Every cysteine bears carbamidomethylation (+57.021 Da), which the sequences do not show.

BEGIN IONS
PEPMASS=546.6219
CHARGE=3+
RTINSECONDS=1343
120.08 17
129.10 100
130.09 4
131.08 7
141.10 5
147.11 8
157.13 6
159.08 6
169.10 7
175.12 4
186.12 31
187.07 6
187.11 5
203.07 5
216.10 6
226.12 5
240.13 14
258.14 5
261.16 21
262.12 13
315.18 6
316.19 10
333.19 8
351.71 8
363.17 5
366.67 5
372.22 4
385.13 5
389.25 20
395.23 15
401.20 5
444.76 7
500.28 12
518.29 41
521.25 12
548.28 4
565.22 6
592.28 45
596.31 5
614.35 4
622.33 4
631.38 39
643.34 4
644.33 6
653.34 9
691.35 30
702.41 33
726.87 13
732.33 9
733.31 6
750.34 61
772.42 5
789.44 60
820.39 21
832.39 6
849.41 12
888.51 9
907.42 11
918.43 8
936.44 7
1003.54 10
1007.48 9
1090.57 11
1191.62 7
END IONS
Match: GKFNTSDVSAIEKNK
Estimated confidence: 0.99
Elemental formula: C70H116N20O25 | Theoretical neutral mass: 1636.8420 Da | Intensity explained: 82% | Protein: Hexokinase-1 (HK1, P19367) | Protein positions: 332-346 | Organism: Homo sapiens | Order not shown by the fragments: G1-K2
Peak annotations:
147.11: y1 +K
261.16: y2 +N
131.08: y2^2
389.25: y3 +K
518.29: y4 +E
631.38: y5 +I
316.19: y5^2
702.41: y6 +A
351.71: y6^2
789.44: y7 +S
395.23: y7^2
888.51: y8 +V
444.76: y8^2
1003.54: y9 +D
1090.57: y10 +S
1191.62: y11 +T
596.31: y11^2
653.34: y12^2 +N
726.87: y13^2 +F
186.12: b2 +GK
333.19: b3 +F
548.28: b5 +NT
750.34: b7 +SD
849.41: b8 +V
936.44: b9 +S
1007.48: b10 +A
129.10: y1-H2O
130.09: y1-NH3
372.22: y3-NH3
500.28: y4-H2O
614.35: y5-NH3
772.42: y7-NH3
644.33: y12-H2O^2
169.10: b2-NH3
315.18: b3-H2O
732.33: b7-H2O
733.31: b7-NH3
366.67: b7-H2O^2
832.39: b8-NH3
918.43: b9-H2O
159.08: internal SA
187.11: internal VS
203.07: internal SD
216.10: internal NT
240.13: internal EK-H2O
258.14: internal EK
262.12: internal FN
363.17: internal FNT
401.20: internal SAIE
120.08: Imm-F

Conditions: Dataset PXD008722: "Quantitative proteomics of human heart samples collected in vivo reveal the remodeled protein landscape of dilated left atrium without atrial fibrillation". The analysed material came from Homo sapiens. Conditions of this sample: material: right atrium biopsy; clinical group: mitral valve regurgitation; fraction: 1. Protease: trypsin. Acquired on Q Exactive with HCD.